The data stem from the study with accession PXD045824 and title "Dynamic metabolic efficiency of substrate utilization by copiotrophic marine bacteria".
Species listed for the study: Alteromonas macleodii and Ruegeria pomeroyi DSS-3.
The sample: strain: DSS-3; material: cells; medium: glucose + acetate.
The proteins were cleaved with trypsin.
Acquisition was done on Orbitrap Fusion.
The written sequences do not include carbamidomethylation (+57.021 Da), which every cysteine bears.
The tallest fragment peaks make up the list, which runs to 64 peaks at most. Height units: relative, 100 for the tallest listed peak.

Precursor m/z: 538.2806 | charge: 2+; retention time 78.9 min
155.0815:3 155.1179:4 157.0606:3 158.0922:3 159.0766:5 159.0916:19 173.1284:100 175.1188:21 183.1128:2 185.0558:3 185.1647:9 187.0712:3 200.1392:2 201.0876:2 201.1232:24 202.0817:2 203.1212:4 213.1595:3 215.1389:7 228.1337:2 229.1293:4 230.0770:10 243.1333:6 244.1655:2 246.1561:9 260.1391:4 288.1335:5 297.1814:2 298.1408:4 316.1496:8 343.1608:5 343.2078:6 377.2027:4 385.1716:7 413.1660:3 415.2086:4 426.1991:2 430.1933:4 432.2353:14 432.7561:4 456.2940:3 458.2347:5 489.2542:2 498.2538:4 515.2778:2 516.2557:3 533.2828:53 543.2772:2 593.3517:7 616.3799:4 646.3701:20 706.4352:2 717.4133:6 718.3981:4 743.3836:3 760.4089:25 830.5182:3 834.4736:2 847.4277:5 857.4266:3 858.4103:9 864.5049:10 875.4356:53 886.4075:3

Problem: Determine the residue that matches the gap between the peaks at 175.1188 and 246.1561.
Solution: The gap equals 71.0373 and corresponds to alanine (A), which has a residue mass of 71.0371.

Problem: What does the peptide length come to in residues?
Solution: It has 9 residues.

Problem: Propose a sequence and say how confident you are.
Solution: SLDNITWAR
Posterior probability: 99%

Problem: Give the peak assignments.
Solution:
175.1188 y1 +R
246.1561 y2 +A
432.2353 y3 +W
533.2828 y4 +T
646.3701 y5 +I
760.4089 y6 +N
875.4356 y7 +D
201.1232 b2 +SL
316.1496 b3 +D
430.1933 b4 +N
543.2772 b5 +I
158.0922 y1-NH3
229.1293 y2-NH3
415.2086 y3-NH3
515.2778 y4-H2O
516.2557 y4-NH3
743.3836 y6-NH3
857.4266 y7-H2O
858.4103 y7-NH3
183.1128 b2-H2O
298.1408 b3-H2O
413.1660 b4-NH3
173.1284 a2
200.1392 internal NI-CO
202.0817 internal DN-CO
215.1389 internal IT
228.1337 internal NI
230.0770 internal DN
260.1391 internal TW-CO
288.1335 internal TW
343.1608 internal LDN
159.0916 immonium W

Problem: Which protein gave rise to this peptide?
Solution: Formate dehydrogenase, alpha subunit (SPO1556, Q5LT58, Ruegeria pomeroyi), residues 746 to 754; the same sequence is also encoded elsewhere (other genes: 1).